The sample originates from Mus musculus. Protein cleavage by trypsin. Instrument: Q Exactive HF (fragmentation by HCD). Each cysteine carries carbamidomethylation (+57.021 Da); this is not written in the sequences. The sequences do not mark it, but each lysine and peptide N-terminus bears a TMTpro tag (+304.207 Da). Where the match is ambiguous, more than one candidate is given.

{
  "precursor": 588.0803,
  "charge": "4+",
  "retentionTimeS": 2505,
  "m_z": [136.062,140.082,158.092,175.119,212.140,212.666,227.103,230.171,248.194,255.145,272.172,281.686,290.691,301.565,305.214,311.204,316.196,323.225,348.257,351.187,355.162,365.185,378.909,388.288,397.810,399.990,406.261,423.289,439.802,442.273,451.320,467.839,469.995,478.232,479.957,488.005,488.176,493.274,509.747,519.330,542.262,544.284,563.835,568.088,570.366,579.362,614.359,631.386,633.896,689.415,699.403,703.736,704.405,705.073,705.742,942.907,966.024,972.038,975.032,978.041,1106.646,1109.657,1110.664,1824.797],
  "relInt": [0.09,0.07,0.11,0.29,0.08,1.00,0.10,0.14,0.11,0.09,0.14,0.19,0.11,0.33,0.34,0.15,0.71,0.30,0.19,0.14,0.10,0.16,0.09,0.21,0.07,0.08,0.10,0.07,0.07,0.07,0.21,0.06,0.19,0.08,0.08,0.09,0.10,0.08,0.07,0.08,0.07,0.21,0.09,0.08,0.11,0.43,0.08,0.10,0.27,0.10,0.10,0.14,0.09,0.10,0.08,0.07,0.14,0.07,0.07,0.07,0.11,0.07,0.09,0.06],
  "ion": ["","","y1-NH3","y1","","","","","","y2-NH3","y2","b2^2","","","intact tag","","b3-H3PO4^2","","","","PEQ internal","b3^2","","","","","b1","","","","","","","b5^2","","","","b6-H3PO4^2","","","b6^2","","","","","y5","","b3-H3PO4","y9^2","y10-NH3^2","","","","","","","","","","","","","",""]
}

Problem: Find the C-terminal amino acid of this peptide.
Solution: R = arginine.

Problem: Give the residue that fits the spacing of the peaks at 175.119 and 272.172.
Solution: Difference 97.053, in line with proline (P) (residue mass 97.053).

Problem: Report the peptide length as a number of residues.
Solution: It contains 15 residues.

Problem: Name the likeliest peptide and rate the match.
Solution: TRS(+79.97)PEQPGTKPPLPR, 0.99